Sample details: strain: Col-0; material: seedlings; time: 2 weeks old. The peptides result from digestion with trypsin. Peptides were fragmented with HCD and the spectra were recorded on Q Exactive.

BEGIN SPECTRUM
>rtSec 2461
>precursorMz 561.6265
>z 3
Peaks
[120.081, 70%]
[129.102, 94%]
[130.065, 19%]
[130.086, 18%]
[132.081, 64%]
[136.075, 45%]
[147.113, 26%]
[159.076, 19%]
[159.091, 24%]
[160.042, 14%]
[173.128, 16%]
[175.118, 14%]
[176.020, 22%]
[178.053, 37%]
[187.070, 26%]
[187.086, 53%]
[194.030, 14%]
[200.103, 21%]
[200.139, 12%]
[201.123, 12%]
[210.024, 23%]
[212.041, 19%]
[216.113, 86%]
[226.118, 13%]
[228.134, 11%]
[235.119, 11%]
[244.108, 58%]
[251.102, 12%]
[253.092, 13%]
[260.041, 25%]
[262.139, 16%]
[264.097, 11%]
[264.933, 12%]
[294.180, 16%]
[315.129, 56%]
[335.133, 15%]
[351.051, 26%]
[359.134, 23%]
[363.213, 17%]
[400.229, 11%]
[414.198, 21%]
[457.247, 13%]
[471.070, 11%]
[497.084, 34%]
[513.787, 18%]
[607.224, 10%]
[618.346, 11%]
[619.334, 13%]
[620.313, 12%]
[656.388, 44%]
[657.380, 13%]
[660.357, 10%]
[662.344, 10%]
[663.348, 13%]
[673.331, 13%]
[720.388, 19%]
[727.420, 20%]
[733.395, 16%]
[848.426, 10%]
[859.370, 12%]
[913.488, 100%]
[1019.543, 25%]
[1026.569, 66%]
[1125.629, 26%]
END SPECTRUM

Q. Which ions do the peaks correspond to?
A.
147.113  y1
294.180  y2
656.388  y5
727.420  y6
913.488  y8
457.247  y8 2+
1026.569  y9
513.787  y9 2+
1125.629  y10
720.388  y13 2+
244.108  b2
359.134  b3
129.102  y1-H2O
130.086  y1-NH3
618.346  y11-H2O 2+
216.113  a2
315.129  internal DAQ
363.213  internal PHK
414.198  internal DAQV
120.081  Imm-F
159.091  Imm-W

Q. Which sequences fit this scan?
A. GWDAQVLGEAPHKFK (prob. 0.99)

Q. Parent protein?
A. 2,3-bisphosphoglycerate-independent phosphoglycerate mutase 1 (PGM1, O04499), residues 223 to 237 (not unique: other genes encoding it, 2).

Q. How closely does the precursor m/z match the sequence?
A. The deviation from the calculated m/z of 561.6265 is 0.0 ppm.

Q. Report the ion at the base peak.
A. The ion y8 accounts for m/z 913.488: the last 8 residues (GEAPHKFK), charge 1+.